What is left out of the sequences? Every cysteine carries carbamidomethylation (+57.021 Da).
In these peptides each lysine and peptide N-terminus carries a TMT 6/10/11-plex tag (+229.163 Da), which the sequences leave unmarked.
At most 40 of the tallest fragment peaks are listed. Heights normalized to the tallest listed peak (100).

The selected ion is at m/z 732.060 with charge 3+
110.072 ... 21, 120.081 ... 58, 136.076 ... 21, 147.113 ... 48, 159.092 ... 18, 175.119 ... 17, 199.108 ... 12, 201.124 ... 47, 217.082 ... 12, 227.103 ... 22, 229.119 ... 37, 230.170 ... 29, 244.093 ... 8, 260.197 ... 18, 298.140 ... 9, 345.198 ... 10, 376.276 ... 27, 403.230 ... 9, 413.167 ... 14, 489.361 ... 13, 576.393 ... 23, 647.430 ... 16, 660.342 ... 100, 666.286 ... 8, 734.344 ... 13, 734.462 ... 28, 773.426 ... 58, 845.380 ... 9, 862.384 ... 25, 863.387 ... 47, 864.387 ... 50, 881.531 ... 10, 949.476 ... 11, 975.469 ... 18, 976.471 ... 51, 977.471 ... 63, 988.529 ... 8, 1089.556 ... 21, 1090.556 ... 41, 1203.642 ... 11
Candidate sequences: {"DLSDIPEADQFSASLK": "99%"}
Formula: C91[13C]8H158N20[15N]2O33
Matched intensity: 37%
Cleavages seen: 9 of 15
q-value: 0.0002
From protein: LD13895p (velo, Q9VRY4)
Position in protein: 1135-1150
Species: Drosophila melanogaster
Measured neutral mass: 2193.158 Da
Stretches of unproven order: L2-D4, P6-Q10
Peak labels: 376.276 y1; 489.361 y2; 576.393 y3; 647.430 y4; 734.462 y5; 881.531 y6; 345.198 b1; 660.342 b4; 773.426 b5; 298.140 int PEA; 413.167 int PEAD; 120.081 F immonium; 230.170 whole tag

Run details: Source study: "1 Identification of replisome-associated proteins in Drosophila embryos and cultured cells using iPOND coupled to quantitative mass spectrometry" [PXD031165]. The biological source of the sample is Drosophila melanogaster. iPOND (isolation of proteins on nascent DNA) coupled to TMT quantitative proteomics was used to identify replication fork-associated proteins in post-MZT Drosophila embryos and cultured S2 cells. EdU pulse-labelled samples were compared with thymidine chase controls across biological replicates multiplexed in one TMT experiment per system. Experimental condition: extract: iPOND streptavidin pull-down of EdU-labelled nascent chromatin; multiplexed conditions: EdU pulse and thymidine chase replicates. The protein sample was treated with trypsin for digestion. The data were collected using HCD fragmentation.